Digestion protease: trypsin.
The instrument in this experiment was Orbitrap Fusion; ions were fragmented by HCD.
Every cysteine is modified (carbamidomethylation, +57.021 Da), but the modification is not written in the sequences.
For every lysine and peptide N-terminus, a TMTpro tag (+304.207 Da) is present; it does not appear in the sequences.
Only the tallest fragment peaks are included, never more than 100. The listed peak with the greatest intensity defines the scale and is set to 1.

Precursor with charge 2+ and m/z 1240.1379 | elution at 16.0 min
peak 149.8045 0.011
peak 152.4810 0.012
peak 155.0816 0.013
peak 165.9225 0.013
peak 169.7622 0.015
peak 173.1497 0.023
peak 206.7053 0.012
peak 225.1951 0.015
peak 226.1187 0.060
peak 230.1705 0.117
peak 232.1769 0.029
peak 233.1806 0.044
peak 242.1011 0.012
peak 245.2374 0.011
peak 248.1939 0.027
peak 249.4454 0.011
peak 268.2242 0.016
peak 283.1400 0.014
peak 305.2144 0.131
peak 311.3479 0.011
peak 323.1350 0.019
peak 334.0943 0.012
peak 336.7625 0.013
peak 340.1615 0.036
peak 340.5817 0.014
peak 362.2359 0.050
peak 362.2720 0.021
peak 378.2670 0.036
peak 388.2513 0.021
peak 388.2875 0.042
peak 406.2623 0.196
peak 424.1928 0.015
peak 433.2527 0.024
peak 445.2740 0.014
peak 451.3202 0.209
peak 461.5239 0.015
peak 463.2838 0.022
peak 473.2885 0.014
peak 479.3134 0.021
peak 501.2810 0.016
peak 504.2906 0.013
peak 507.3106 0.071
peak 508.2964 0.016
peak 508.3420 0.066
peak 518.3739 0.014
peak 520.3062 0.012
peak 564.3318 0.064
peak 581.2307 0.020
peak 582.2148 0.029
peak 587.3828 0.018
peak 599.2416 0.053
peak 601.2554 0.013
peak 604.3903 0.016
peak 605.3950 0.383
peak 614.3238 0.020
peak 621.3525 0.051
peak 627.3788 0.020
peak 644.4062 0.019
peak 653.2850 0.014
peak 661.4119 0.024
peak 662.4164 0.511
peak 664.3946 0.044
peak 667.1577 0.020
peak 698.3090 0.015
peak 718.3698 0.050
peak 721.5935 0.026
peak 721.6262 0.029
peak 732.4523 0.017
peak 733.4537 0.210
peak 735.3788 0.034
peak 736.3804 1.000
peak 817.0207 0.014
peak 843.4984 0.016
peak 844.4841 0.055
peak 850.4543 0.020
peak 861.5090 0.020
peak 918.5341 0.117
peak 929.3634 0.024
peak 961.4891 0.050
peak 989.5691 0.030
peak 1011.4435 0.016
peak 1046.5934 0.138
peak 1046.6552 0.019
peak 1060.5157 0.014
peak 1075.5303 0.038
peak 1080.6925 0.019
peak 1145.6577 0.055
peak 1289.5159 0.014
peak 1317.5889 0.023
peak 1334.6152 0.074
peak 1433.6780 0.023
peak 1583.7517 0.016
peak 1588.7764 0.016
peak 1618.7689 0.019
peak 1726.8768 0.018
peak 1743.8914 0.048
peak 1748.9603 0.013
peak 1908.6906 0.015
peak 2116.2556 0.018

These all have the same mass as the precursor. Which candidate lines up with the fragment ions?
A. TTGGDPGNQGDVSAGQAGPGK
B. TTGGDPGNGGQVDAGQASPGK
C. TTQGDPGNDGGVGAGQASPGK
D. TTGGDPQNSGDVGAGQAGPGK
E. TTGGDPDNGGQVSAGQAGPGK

D fits best. Totals of matched b and y ions: 15 for A, 10 for B, 8 for C, 21 for D and 15 for E.

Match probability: 99%
Peaks accounted for:
- 155.0816: int GP
- 226.1187: int PQ
- 283.1400: int AGPG
- 305.2144: intact tag
- 340.1615: int PQN
- 378.2670: a1
- 406.2623: b1
- 451.3202: y1
- 479.3134: a2
- 507.3106: b2
- 508.3420: y2
- 564.3318: b3
- 587.3828: y3-H2O
- 599.2416: int PQNSGD
- 605.3950: y3
- 621.3525: b4
- 644.4062: y4-H2O
- 662.4164: y4
- 718.3698: b5-H2O
- 733.4537: y5
- 736.3804: b5
- 844.4841: y6-NH3
- 861.5090: y6
- 918.5341: y7
- 961.4891: b7
- 989.5691: y8
- 1046.5934: y9
- 1075.5303: b8
- 1145.6577: y10
- 1317.5889: b11-NH3
- 1334.6152: b11
- 1433.6780: b12
- 1618.7689: b15
- 1726.8768: y16-NH3
- 1743.8914: y16